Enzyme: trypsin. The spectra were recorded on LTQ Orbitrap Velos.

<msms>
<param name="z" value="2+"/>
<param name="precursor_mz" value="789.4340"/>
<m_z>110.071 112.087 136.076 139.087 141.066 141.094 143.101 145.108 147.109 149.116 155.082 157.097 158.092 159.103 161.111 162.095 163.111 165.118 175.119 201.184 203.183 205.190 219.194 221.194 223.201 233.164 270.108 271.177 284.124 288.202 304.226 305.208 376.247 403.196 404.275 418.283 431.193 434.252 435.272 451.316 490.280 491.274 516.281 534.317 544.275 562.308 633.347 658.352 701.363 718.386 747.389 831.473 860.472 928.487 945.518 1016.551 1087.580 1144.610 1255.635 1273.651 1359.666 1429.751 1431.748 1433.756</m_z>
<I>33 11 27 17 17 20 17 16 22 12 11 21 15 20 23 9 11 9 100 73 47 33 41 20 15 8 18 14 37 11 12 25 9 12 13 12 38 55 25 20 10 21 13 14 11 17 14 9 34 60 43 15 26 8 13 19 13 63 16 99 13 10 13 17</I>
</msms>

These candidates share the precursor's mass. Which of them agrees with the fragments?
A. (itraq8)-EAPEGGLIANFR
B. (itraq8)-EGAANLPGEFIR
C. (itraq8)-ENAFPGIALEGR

Choice B, (itraq8)-EGAANLPGEFIR.

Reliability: high
Ions assigned: y1+ +R 175.119 | y2+ +I 288.202 | y3+ +F 435.272 | y6+ +PGE 718.386 | y7+ +L 831.473 | y8+ +N 945.518 | y9+ +A 1016.551 | y10+ +A 1087.580 | y11+ +G 1144.610 | b1+ +(itraq8)-E 434.252 | b2+ +G 491.274 | b3+ +A 562.308 | b4+ +A 633.347 | b5+ +N 747.389 | b6+ +L 860.472 | y1-NH3+ 158.092 | y2-NH3+ 271.177 | y6-NH3+ 701.363 | y8-NH3+ 928.487 | b10-NH3+ 1273.651 | a3+ 534.317 | internal-PG 155.082 | internal-PGE 284.124 | internal-PGEF 431.193 | internal-PGEFI 544.275 | imm R-NH3 112.087